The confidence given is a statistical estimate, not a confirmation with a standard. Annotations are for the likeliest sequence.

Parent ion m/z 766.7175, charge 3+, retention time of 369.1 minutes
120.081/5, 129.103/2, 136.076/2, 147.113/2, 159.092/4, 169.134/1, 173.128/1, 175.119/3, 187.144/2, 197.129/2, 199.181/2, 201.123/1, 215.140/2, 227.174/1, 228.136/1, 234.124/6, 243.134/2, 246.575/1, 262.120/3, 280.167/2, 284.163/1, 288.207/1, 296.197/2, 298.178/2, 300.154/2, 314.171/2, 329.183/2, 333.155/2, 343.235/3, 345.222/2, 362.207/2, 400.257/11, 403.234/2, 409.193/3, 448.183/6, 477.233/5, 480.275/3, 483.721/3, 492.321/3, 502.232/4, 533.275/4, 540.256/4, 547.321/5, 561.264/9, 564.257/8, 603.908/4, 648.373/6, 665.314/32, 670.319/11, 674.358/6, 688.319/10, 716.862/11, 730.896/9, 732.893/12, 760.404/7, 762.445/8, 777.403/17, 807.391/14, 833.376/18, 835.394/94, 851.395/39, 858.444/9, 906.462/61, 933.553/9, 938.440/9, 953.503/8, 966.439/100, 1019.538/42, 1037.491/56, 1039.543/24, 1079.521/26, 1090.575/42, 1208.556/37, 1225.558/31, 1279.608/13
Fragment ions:
* 147.113 = y1
* 343.235 = y3
* 400.257 = y4
* 547.321 = y5
* 648.373 = y6
* 777.403 = y7
* 906.462 = y8
* 1019.538 = y9
* 1090.575 = y10
* 502.232 = b4
* 688.319 = b6
* 835.394 = b7
* 966.439 = b8
* 483.721 = b8++
* 1079.521 = b9
* 540.256 = b9++
* 1208.556 = b10
* 1279.608 = b11
* 129.103 = y1-H2O
* 670.319 = b6-H2O
* 409.193 = b7-H2O++
* 938.440 = a8
* 169.134 = internal PV-CO
* 197.129 = internal PV
* 215.140 = internal IE-CO
* 243.134 = internal IE
* 314.171 = internal IEA
* 120.081 = immonium F
Ranking:
1. RETDVSFMIEALEETFGPVK (confidence 0.99)
Molecular formula: C102H160N24O34S | Matched intensity: 58% | Bond coverage: 14 of 19 | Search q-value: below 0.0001 | Protein's organism: Toxoplasma gondii | Neutral mass: 2297.131 Da | Order not fixed by the main ion series: R1-D4, V5-S6, P18-V19

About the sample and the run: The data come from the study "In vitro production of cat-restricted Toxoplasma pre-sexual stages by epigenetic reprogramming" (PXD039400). Organisms in this study: Homo sapiens and Toxoplasma gondii RH. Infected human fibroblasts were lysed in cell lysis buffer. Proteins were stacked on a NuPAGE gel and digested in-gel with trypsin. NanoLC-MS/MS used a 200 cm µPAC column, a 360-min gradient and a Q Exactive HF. Experimental condition: strain: RH AP2XII-1 mAID / AP2XI-2 mAID; material: infected human foreskin fibroblast cells; genotype: AP2XII-1 and AP2XI-2 conditional double knockdown (auxin-inducible degron); treatment: indole-3-acetic acid (AP2 depletion); time: 48 h; medium: DMEM with 10% fetal bovine serum. Protease for the digest: trypsin. The mass spectrometer was Q Exactive HF.